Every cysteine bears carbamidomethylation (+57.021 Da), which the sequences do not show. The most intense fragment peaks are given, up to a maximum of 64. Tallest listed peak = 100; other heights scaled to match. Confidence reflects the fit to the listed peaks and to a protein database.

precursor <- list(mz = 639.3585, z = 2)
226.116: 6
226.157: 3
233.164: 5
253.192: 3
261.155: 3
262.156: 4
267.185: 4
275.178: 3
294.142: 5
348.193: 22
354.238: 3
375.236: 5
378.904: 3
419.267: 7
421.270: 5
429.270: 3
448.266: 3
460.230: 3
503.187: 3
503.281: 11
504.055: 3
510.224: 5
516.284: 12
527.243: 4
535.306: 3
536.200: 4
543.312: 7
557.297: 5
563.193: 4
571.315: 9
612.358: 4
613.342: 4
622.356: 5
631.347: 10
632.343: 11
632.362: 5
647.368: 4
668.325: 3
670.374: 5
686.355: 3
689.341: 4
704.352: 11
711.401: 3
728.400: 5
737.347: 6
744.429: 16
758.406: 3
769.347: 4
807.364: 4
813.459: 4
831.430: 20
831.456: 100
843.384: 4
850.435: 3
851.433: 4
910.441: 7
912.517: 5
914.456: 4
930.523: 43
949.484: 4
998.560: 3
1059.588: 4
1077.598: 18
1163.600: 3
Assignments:
| m/z | ion |
|---|---|
| 261.155 | y2 |
| 503.281 | y4 |
| 631.347 | y5 |
| 744.429 | y6 |
| 831.456 | y7 |
| 930.523 | y8 |
| 1077.598 | y9 |
| 348.193 | b3 |
| 647.368 | b6 |
| 613.342 | y5-H2O |
| 813.459 | y7-H2O |
| 912.517 | y8-H2O |
| 1059.588 | y9-H2O |
| 516.284 | b5-H2O |
| 758.406 | b7-NH3 |
Possible sequences:
- SLFVSLQELNK (0.99)
PTMs: none | Intensity explained: 52% | Backbone bonds with an ion: 7 of 10 | From protein: enoyl-CoA hydratase (fadB, Q578S1) | Protein positions: 303-313 | Measured neutral mass: 1276.702 Da

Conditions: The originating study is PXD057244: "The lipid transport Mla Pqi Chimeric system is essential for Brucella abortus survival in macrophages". Biological source: Brucella abortus. Conditions of this sample: material: cell lysate; extract: Strep-tag affinity pull-down of MpcA (MagStrep XT beads). Protease used: trypsin. The measurements were made on timsTOF Pro.